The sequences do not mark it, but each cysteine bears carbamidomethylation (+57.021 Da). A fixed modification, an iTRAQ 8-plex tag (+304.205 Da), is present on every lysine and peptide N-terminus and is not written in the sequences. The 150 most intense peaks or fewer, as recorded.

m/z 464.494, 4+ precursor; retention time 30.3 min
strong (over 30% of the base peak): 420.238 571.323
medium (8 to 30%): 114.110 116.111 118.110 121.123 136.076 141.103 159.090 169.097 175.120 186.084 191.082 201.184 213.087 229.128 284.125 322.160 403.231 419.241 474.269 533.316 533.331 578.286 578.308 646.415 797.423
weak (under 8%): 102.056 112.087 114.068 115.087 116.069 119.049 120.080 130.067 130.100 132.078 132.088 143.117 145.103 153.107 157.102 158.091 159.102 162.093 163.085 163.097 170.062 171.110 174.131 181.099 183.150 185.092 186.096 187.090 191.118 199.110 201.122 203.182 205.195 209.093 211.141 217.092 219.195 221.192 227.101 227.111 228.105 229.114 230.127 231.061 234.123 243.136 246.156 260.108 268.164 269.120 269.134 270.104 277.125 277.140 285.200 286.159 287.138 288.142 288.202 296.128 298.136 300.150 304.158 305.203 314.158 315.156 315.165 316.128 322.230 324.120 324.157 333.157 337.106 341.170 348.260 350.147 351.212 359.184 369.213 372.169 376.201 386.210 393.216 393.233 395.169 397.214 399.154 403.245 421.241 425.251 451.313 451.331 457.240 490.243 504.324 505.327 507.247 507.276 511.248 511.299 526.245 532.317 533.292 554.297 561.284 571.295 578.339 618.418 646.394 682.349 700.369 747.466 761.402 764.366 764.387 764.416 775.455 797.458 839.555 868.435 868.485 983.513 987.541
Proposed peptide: DILEPDAPEPAVER - 99%
Calculated mass: 1853.9678 Da | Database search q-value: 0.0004 | From protein: Gasdermin D (GSDMD, A0ABI7VV25) | Location: 63-76 | Taxon: Felis catus | Residues the ladder does not order: P5-D6
Peaks accounted for: y1 (175.120), y2 (304.158), y3 (403.231), y4 (474.269), y5 (571.323), y5²⁺ (286.159), y6 (700.369), y7 (797.423), y8 (868.435), b1 (420.238), b2 (533.331), b3 (646.415), b4 (775.455), b6 (987.541), y1-NH3 (158.091), y2-NH3 (287.138), y3-NH3 (386.210), y4-NH3 (457.240), y4-NH3²⁺ (229.128), y5-NH3 (554.297), y6-H2O (682.349), a2 (505.327), a3 (618.418), int(PAV) (268.164), int(PDA) (284.125), int(PEP) (324.157), imm E (102.056), imm R-NH3 (112.087), reporter ion (114.110), reporter ion (116.111), reporter ion (118.110), reporter ion (121.123), b1 isotope (421.241)

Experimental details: Species: Felis catus. Conditions of this sample: time: 7 days post-infection. Protein cleavage by trypsin. Note that the instrument was TripleTOF 5600.